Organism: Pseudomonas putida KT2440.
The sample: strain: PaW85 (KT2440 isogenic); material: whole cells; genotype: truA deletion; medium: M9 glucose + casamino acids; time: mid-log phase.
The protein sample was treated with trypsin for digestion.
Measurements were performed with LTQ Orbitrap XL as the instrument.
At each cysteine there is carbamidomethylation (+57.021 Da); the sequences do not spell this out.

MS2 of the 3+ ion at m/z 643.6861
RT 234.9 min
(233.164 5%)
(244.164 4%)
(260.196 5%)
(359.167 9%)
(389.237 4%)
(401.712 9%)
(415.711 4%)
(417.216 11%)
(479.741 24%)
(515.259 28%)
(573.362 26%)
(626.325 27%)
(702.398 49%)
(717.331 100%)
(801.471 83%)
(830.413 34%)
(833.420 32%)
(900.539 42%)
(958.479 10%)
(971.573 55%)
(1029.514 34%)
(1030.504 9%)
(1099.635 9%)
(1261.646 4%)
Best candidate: DRITACIQAVVEALELK 55%; alternatively ERITGCIQAVVEALELK 35%
More than one sequence is compatible with the scan.
Measured neutral mass: 1928.036 Da
Ion assignments for the first candidate: 260.196 y2, 389.237 y3, 573.362 y5, 702.398 y6, 801.471 y7, 900.539 y8, 971.573 y9, 1099.635 y10, 717.331 b6, 359.167 b6++, 830.413 b7, 415.711 b7++, 958.479 b8, 479.741 b8++, 1029.514 b9, 515.259 b9++